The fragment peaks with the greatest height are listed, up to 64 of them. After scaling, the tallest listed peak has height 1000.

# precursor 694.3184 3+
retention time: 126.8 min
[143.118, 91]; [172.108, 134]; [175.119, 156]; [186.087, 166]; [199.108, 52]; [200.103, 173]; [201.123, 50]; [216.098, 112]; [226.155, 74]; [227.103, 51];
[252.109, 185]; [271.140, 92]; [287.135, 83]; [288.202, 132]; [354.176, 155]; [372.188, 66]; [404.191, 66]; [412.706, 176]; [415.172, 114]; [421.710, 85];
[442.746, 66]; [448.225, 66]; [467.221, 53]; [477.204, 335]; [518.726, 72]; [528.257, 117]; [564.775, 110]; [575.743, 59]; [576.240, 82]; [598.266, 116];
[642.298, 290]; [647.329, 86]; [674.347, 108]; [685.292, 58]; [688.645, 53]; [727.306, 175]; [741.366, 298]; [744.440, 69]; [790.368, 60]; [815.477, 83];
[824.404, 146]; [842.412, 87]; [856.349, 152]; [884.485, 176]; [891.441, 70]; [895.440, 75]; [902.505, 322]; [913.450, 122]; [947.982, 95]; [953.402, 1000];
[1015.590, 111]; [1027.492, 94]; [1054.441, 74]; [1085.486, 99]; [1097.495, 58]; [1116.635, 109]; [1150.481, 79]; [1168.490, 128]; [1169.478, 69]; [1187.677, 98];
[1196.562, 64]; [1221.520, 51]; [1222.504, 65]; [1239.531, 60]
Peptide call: [+57.0215]-GHYLNVTANTPEEMYER, 50%; or GH[+57.0215]YLNVTANTPEEMYER, 25%
Identified fragments for the leading candidate: {"y(1)": 175.119, "internal AN": 186.087, "internal TP": 199.108, "internal VT": 201.123, "internal NT": 216.098, "internal PE": 227.103, "b(2)": 252.109, "y(2)-17": 287.135, "b(7)-18^2+": 412.706, "b(3)": 415.172, "b(7)^2+": 421.710, "b(8)-18^2+": 448.225, "y(3)": 467.221, "y(7)^2+": 477.204, "y(8)-18^2+": 518.726, "b(4)": 528.257, "b(10)^2+": 564.775, "y(9)-18^2+": 575.743, "y(9)-17^2+": 576.240, "y(4)": 598.266, "b(5)": 642.298, "precursor-17^3+": 688.645, "y(5)": 727.306, "b(6)": 741.366, "b(7)-18": 824.404, "b(7)": 842.412, "y(6)": 856.349, "b(8)-18": 895.440, "b(8)": 913.450, "y(7)": 953.402, "b(9)": 1027.492, "y(8)": 1054.441, "y(9)-18": 1150.481, "y(9)": 1168.490, "y(10)-18": 1221.520, "y(10)-17": 1222.504, "y(10)": 1239.531}

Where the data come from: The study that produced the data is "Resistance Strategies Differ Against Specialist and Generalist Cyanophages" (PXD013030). Conditions of this sample: organism: Synechococcus; treatment: cyanophage infection. Proteins were proteolysed with trypsin. Fragmentation was carried out by HCD, with Q Exactive as the instrument.